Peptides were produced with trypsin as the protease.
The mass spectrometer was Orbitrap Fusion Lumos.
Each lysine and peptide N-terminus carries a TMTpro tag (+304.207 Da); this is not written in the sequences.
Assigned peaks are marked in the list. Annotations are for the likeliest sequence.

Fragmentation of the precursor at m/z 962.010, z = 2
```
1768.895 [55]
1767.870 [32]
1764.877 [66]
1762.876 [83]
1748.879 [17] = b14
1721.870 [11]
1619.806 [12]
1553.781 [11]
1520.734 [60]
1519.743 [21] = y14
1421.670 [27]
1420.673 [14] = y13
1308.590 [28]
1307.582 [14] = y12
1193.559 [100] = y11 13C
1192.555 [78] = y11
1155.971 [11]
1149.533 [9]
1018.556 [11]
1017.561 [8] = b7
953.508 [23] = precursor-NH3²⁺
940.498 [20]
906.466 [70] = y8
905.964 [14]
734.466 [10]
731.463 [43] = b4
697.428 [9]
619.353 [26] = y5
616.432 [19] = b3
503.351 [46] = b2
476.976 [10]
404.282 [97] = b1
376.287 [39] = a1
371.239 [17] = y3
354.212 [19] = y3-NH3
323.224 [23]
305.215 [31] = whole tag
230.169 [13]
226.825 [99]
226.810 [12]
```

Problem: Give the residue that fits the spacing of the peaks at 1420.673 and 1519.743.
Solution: A residue mass of 99.068, that of valine (V), matches the observed gap of 99.070.

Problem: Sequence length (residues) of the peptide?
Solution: 15 residues in total.

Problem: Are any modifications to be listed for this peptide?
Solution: No, nothing to report.

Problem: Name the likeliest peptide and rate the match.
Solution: VVIDGNDTGEFTPVR
Confidence: 99%

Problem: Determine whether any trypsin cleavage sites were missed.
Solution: None.